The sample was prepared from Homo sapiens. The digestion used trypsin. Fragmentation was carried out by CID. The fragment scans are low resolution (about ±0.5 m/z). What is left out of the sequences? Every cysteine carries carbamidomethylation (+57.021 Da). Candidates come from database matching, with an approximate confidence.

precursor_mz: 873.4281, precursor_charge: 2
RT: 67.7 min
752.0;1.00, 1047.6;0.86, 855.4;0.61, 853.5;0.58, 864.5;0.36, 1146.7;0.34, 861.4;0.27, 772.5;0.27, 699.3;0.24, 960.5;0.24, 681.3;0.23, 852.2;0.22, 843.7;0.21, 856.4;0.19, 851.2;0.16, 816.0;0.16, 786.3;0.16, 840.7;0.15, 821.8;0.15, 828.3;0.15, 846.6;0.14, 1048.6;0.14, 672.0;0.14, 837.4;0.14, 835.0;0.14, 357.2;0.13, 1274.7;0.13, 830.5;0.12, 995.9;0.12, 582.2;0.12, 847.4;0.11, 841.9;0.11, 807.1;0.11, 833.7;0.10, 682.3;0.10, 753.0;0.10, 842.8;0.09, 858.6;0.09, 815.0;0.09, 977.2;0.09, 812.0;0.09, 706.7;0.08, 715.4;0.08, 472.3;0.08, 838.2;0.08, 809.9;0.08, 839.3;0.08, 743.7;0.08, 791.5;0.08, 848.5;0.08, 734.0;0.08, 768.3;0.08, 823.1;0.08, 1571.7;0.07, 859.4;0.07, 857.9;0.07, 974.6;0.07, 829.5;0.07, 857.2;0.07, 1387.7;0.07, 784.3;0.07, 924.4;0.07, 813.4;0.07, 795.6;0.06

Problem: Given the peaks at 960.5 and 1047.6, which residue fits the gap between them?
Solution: The spacing of 87.1 matches serine (S), whose residue mass is 87.0.

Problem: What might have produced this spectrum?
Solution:
1. ENPMQVSSTGNELAIR [very high, 99%]

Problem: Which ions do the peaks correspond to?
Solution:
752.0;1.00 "y14++", 1047.6;0.86 "y10", 855.4;0.61 "b8-H2O", 853.5;0.58 "?", 864.5;0.36 "precursor-H2O++", 1146.7;0.34 "y11", 861.4;0.27 "?", 772.5;0.27 "y7", 699.3;0.24 "b6", 960.5;0.24 "y9", 681.3;0.23 "b6-H2O", 852.2;0.22 "?", 843.7;0.21 "?", 856.4;0.19 "?", 851.2;0.16 "?", 816.0;0.16 "?", 786.3;0.16 "b7", 840.7;0.15 "?", 821.8;0.15 "?", 828.3;0.15 "?", 846.6;0.14 "?", 1048.6;0.14 "y10 13C", 672.0;0.14 "?", 837.4;0.14 "?", 835.0;0.14 "?", 357.2;0.13 "?", 1274.7;0.13 "y12", 830.5;0.12 "?", 995.9;0.12 "?", 582.2;0.12 "b5-H2O", 847.4;0.11 "?", 841.9;0.11 "?", 807.1;0.11 "?", 833.7;0.10 "?", 682.3;0.10 "?", 753.0;0.10 "?", 842.8;0.09 "?", 858.6;0.09 "?", 815.0;0.09 "?", 977.2;0.09 "?", 812.0;0.09 "?", 706.7;0.08 "?", 715.4;0.08 "y6", 472.3;0.08 "y4 or b4", 838.2;0.08 "?", 809.9;0.08 "?", 839.3;0.08 "?", 743.7;0.08 "?", 791.5;0.08 "?", 848.5;0.08 "?", 734.0;0.08 "?", 768.3;0.08 "b7-H2O", 823.1;0.08 "?", 1571.7;0.07 "b15", 859.4;0.07 "?", 857.9;0.07 "?", 974.6;0.07 "b9", 829.5;0.07 "?", 857.2;0.07 "?", 1387.7;0.07 "?", 784.3;0.07 "?", 924.4;0.07 "?", 813.4;0.07 "?", 795.6;0.06 "?"

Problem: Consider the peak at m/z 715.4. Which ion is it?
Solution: m/z: 715.4 | Ion: y6 | Description: the last 6 residues (NELAIR), charge 1+

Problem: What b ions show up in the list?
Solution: b6, b7, b9 and b15.